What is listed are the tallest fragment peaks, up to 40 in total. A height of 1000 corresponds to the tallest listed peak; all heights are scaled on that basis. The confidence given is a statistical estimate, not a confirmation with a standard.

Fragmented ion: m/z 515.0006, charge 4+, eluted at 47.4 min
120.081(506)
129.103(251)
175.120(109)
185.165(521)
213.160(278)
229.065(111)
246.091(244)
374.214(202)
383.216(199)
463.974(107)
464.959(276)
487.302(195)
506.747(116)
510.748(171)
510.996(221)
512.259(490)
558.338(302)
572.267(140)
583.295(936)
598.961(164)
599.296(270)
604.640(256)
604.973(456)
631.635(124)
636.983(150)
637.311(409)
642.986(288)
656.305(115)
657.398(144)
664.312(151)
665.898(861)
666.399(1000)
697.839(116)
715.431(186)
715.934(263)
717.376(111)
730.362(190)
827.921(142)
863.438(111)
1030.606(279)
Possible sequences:
1. MNSAFLHLGQNNFAEAHR (90%)
Chemical formula: C89H133N29O26S | Monoisotopic mass: 2055.9697 Da | Intensity explained: 37% | Cleavages seen: 8 of 17 | Organism: Homo sapiens | Measured neutral mass: 2055.973 Da | Stretches of unproven order: M1-N2, S3-L6, H7-L8, G9-N12, A16-H17
What each peak is: 175.120 (y1) | 383.216 (y3) | 512.259 (y4) | 583.295 (y5) | 730.362 (y6) | 572.267 (y10²⁺) | 604.640 (y16³⁺) | 246.091 (b2) | 664.312 (b6) | 229.065 (b2-NH3) | 510.748 (parent-NH3⁴⁺) | 120.081 (F immonium) | 510.996 (parent-NH3⁴⁺ M+1) | 604.973 (y16³⁺ M+1)

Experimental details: Species of origin: Homo sapiens. Fragmentation type: HCD.